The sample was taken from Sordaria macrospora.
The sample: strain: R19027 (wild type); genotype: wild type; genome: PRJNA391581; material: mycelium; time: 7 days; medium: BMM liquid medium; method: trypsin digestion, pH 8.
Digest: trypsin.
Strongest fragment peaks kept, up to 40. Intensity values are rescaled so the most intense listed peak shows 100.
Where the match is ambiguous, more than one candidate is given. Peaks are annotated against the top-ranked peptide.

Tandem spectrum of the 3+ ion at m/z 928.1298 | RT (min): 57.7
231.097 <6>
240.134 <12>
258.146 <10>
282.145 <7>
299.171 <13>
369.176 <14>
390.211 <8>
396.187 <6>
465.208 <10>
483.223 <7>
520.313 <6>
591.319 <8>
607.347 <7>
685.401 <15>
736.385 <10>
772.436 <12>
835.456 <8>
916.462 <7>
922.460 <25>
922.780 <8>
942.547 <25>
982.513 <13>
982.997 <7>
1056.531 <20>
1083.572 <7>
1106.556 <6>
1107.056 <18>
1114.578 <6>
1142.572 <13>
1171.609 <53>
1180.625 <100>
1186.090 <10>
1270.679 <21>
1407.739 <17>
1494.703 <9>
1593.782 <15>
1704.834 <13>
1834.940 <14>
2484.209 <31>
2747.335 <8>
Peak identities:
390.21: y3 +SQR
685.40: y6 +PVV
772.44: y7 +S
942.55: y9 +GI
1114.58: y11 +GD
1171.61: y12 +G
1270.68: y13 +V
1407.74: y14 +H
1593.78: y16 +GE
1834.94: y18 +IQ
982.51: y19^2 +E
1106.56: y21^2 +TF
2484.21: y24 +NSA
299.17: b3 +QGI
1704.83: y17-NH3
282.15: b3-NH3
396.19: b4-NH3
483.22: b5-NH3
1494.70: b14-H2O
922.46: parent-NH3^3
240.13: int. GIS-H2O
258.15: int. GIS
Interpretation: QGINSATFEIQGEHVGGDGISPVVSQR [almost certain]
Modifications: none; Monoisotopic mass: 2781.3682 Da; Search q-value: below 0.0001; Source protein: Uncharacterized protein (SMACR_00345, A0A8S8ZCJ5); Residues: 113-139